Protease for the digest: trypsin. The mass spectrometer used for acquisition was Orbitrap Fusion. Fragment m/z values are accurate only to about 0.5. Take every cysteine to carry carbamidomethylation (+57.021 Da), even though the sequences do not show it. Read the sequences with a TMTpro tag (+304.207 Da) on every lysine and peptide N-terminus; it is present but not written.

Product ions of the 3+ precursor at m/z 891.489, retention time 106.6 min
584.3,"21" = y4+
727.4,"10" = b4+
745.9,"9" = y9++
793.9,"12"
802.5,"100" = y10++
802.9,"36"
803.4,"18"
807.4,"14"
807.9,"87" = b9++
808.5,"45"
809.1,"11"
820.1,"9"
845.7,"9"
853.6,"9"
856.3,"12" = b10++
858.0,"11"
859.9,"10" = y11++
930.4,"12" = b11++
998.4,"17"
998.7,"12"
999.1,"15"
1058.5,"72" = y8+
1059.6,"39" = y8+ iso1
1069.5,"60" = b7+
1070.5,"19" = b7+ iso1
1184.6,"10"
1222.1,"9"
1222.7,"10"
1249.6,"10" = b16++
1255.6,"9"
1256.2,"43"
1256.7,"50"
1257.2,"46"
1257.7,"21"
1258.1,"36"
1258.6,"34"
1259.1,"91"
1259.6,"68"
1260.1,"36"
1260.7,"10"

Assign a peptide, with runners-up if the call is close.
SSFTVQDLKPFTEYVFR
Assignment confidence: 99%
Alternative assignments: none in contention

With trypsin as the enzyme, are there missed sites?
Missed sites: 0.

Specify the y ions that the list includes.
y4, y8, y9, y10 and y11.

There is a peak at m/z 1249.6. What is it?
The signal at m/z 1249.6 is annotated b16++: the first 16 residues (SSFTVQDLKPFTEYVF), charge 2+.

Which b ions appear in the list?
b4, b7, b9, b10, b11 and b16.